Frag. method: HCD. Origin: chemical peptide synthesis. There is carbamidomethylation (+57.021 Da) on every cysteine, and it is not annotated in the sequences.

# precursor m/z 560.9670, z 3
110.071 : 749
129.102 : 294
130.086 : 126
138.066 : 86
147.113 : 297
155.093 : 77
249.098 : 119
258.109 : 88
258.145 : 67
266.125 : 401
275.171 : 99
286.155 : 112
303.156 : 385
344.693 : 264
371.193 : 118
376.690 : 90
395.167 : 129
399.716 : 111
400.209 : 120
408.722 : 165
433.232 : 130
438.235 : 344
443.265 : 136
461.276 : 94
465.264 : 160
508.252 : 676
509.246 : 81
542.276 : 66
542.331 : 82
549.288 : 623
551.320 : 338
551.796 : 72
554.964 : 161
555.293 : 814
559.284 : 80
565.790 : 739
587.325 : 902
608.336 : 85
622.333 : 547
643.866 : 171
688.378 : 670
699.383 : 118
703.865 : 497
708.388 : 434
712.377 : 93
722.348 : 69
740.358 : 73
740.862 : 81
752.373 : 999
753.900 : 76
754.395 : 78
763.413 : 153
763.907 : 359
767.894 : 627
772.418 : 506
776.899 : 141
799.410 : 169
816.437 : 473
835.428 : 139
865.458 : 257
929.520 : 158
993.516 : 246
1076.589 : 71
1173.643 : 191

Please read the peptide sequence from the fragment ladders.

The precursor at m/z 560.9670 with charge 3+ has a neutral mass of 1679.879 Da.

y ladder from the C-terminus, baseline water + proton = 19.018:
y1 147.113: +128.095 = K
y2 275.171: +128.058 = Q
y3 438.235: +163.064 = Y
y4 551.320: +113.085 = L/I
y5 688.378: +137.058 = H
y6 816.437: +128.059 = Q
y7 929.520: +113.083 = L/I
y8 1076.589: +147.069 = F
y9 1173.643: +97.054 = P
Interval from the last y ion to the full peptide (MH+): 507.24 = a stretch of undetermined residues

Take a proton (1.007) as the start and read the b series from the N-terminus:
b2 266.125: +265.118 = a gap (could be H + Q, in either order)
b3 395.167: +129.042 = E
b4 508.252: +113.085 = L/I
b6 752.373: +244.121 = a gap (could be F + P, or L/I + M, in either order)
b7 865.458: +113.085 = L/I
b8 993.516: +128.058 = Q

Sequence with mass gaps: [gap 265.118]ELPFLQHLYQK. Read L as L or I.

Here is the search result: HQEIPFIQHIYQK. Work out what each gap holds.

265.118 Da is HQ, whose residues add up to 265.117.
The peptide's calculated mass is 1679.878 Da.

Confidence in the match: 99%
Ion assignments:
147.113 y1
275.171 y2
438.235 y3
551.320 y4
688.378 y5
344.693 y5^2
816.437 y6
408.722 y6^2
929.520 y7
465.264 y7^2
1076.589 y8
1173.643 y9
587.325 y9^2
643.866 y10^2
708.388 y11^2
772.418 y12^2
266.125 b2
395.167 b3
508.252 b4
303.156 b5^2
752.373 b6
376.690 b6^2
865.458 b7
433.232 b7^2
993.516 b8
565.790 b9^2
622.333 b10^2
703.865 b11^2
767.894 b12^2
129.102 y1-H2O
130.086 y1-NH3
258.145 y2-NH3
799.410 y6-NH3
400.209 y6-NH3^2
699.383 y11-H2O^2
763.413 y12-H2O^2
763.907 y12-NH3^2
249.098 b2-NH3
554.964 precursor-H2O^3
555.293 precursor-NH3^3
258.109 QE internal
371.193 QEI internal
542.276 QHIY internal
110.071 H immonium